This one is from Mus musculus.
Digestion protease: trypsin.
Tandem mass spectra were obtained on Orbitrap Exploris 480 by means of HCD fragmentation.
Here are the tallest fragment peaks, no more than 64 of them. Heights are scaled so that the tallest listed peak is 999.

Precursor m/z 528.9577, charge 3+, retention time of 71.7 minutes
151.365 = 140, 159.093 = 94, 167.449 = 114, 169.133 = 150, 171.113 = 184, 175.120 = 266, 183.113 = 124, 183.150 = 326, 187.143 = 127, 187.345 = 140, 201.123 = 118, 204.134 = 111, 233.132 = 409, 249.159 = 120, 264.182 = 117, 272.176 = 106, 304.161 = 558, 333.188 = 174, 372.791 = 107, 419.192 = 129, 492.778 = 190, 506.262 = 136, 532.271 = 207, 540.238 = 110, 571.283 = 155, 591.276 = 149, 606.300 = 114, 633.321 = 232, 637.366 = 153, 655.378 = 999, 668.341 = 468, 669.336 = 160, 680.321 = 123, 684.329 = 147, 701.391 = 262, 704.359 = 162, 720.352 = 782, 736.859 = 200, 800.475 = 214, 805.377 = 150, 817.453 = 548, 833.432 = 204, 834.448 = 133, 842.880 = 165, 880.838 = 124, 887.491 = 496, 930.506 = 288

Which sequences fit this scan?
1) KSQPTLPISTIDER 0.99

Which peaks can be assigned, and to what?
| m/z | ion |
|---|---|
| 175.12 | y1 |
| 304.16 | y2 |
| 419.19 | y3 |
| 532.27 | y4 |
| 633.32 | y5 |
| 720.35 | y6 |
| 833.43 | y7 |
| 930.51 | y8 |
| 655.38 | b6 |
| 637.37 | b6-H2O |

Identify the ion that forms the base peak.
The peak at m/z 655.378 belongs to b6, i.e. the first 6 residues (KSQPTL), charge 1+.

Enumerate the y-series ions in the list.
y1, y2, y3, y4, y5, y6, y7 and y8.

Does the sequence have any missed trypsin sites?
Cleavage did not occur after K1; the total is 1.

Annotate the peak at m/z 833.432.
The signal at m/z 833.432 is annotated y7: the last 7 residues (ISTIDER), charge 1+.